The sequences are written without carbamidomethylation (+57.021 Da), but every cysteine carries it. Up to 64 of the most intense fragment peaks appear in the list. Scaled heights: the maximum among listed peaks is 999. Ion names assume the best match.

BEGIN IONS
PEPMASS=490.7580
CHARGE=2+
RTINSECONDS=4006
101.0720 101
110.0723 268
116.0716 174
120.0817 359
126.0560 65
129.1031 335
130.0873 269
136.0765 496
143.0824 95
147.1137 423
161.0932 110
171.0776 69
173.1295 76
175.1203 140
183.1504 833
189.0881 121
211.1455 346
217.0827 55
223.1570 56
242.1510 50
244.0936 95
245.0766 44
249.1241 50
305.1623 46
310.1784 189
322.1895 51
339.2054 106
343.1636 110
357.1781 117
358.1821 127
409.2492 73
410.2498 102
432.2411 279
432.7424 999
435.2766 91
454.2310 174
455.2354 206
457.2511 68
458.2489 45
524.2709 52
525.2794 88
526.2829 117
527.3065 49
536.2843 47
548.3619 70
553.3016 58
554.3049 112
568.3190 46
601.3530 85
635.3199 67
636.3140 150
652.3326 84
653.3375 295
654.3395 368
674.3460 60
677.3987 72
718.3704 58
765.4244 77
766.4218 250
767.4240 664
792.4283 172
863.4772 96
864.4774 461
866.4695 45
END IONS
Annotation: 120.08 = imm F | 161.09 = a(2) | 171.08 = b(2)-18 | 175.12 = y(1) | 189.09 = b(2) | 305.16 = y(2)-17 | 322.19 = y(2) | 339.21 = y(5)^2 | 435.28 = y(3) | 548.36 = y(4) | 677.40 = y(5) | 792.43 = y(6)
Sequence: STDEIIFR [fairly high]
Mods: none
Molecular formula: C43H69N11O15
Calculated mass: 979.4975 Da
Mass error: +4.1 ppm
Matched intensity: 13%
Bond coverage: 6 of 7
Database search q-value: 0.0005
Residues whose order the peaks leave open: S1-T2

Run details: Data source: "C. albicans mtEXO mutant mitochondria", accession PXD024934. This one is from Candida albicans. Recorded for this sample: material: isolated mitochondria; extract: FASP trypsin digest. Digestion: trypsin. Peptides were fragmented with HCD and the spectra were recorded on LTQ Orbitrap Elite.